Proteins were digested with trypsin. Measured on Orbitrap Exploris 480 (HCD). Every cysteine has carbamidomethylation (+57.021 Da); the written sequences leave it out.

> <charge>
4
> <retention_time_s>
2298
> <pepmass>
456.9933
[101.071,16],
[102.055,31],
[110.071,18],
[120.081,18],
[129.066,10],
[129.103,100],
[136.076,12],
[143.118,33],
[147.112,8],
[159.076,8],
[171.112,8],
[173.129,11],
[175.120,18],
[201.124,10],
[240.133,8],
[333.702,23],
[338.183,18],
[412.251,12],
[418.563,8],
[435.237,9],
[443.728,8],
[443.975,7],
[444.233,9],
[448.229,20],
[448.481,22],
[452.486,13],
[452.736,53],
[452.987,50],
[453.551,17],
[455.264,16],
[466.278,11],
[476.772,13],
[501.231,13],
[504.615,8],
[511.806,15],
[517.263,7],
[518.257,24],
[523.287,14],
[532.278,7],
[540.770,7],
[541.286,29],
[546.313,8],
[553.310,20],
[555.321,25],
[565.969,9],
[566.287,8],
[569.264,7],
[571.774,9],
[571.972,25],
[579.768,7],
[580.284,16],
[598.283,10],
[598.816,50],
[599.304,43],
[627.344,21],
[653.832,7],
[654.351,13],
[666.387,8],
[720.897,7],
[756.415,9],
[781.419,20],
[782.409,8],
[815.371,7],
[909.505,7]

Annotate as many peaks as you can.
y1 175.120, y2 338.183, y3 466.278, y4 553.310, y5 666.387, y5++ 333.702, y6 781.419, y7 909.505, y7++ 455.264, y8++ 511.806, y9++ 555.321, y14+++ 566.287, b4 501.231, b10++ 580.284, y9-H2O++ 546.313, y11-NH3++ 654.351, b2-H2O 240.133, b10-NH3++ 571.774, precursor-H2O++++ 452.486, precursor-NH3++++ 452.736, imm Q 101.071, imm E 102.055, imm Y 136.076, precursor-NH3++++ isotope 452.987

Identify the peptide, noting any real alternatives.
KENEQSSLKDISKYR
Estimated probability: 99%

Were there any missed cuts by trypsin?
3 missed, following K1, K9 and K13.

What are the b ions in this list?
b4 and b10.

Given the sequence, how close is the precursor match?
Since the calculated m/z is 456.9917, the error works out to +3.5 ppm.